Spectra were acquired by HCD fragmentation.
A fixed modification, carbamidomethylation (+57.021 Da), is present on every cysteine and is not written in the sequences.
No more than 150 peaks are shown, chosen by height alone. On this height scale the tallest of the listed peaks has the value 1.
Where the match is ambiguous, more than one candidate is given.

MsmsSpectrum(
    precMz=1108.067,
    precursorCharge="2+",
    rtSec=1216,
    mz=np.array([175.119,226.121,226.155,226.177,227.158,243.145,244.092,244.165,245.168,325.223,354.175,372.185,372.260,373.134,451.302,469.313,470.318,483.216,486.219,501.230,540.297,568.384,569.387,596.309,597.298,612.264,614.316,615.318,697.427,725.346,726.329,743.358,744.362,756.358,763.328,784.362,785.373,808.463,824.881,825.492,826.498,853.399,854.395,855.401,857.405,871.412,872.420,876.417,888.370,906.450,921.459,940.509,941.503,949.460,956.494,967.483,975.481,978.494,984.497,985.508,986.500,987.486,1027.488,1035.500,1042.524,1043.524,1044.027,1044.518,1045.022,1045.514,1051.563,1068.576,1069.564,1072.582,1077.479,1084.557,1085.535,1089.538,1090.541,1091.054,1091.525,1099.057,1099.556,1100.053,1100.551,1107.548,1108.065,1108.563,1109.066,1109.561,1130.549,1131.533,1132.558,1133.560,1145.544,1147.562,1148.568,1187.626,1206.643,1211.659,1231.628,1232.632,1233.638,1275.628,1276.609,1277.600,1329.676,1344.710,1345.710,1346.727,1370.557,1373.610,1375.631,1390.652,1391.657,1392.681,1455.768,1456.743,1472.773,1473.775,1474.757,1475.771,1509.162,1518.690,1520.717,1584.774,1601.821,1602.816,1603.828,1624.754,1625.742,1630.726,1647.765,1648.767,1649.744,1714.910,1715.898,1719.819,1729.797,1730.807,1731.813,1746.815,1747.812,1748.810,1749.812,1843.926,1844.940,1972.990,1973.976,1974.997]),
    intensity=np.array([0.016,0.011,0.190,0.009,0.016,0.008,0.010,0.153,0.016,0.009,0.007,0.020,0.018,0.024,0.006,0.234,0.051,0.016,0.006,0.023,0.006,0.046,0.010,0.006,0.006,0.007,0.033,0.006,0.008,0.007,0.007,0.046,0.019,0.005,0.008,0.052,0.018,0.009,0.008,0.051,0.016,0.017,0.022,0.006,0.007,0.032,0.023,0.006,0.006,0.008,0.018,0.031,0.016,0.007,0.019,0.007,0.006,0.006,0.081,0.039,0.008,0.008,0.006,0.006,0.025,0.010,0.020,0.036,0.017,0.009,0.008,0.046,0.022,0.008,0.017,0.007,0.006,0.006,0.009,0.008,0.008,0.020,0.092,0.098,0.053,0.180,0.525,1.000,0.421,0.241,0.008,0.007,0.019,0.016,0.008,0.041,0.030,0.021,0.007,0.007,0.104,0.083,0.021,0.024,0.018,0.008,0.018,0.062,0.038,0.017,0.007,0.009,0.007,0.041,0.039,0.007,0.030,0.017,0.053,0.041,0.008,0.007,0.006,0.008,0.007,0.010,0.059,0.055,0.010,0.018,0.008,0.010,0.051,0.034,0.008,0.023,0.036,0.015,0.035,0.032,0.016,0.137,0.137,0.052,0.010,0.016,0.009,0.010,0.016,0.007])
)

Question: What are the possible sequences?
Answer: KNEELEQLYQDQEVPKPK
Match confidence: 0.99

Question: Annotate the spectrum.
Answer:
1108.563,p^2 13C
1108.065,p^2
1109.066,p^2 13C2
1109.561,p^2 13C3
469.313,y4
226.155,y2-H2O
244.165,y2
1746.815,b14
1747.812,b14 13C
1231.628,y10
1100.053,p-NH3^2 13C
1099.556,p-NH3^2
1232.632,y10 13C
984.497,b8
1344.710,y11
1601.821,y13
1602.816,y13 13C
1100.551,p-NH3^2 13C2
1472.773,y12
1748.810,b14 13C2
470.318,y4 13C
825.492,y7
1647.765,b13
1068.576,y9
568.384,y5
743.358,b6
1390.652,b11
1147.562,b9
1473.775,y12 13C
985.508,b8 13C
1391.657,b11 13C
1345.710,y11 13C
1729.797,b14-NH3
1648.767,b13 13C
614.316,b5
871.412,b7
1730.807,b14-NH3 13C
940.509,y8
1455.768,y12-NH3
1148.568,b9 13C
373.134,NEE internal
1275.628,b10
1714.910,y14
501.230,b4
872.420,b7 13C
854.395,b7-NH3
1233.638,y10 13C2
372.185,b3
1099.057,p-H2O^2
1044.027,y17^2
744.362,b6 13C
372.260,y3
853.399,b7-H2O
1731.813,b14-NH3 13C2
227.158,y2-H2O 13C
1843.926,y15
826.498,y7 13C
245.168,y2 13C
483.216,b4-H2O
226.121,b2-NH3
569.387,y5 13C
1603.828,y13 13C2
244.092,NE internal
1972.990,y16
1630.726,b13-NH3
1584.774,y13-NH3
1749.812,b14 13C3
325.223,VPK internal
1844.940,y15 13C
1373.610,b11-NH3
808.463,y7-NH3
243.145,b2
1518.690,b12
697.427,y6
1130.549,b9-NH3
967.483,b8-NH3
726.329,b6-NH3
725.346,b6-H2O
354.175,b3-H2O
1035.500,y17-NH3^2
486.219,NEEL internal
855.401,b7-NH3 13C
451.302,y4-H2O
597.298,b5-NH3
615.318,b5 13C
978.494,y16-NH3^2
596.309,b5-H2O

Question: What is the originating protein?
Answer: Pyridoxine-5'-phosphate oxidase (PNPO, Q9NVS9), residues 187 to 204.

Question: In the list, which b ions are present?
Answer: b2, b3, b4, b5, b6, b7, b8, b9, b10, b11, b12, b13 and b14.

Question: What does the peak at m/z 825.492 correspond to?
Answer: Identity of m/z 825.492: y7 - the last 7 residues (QEVPKPK), charge 1+.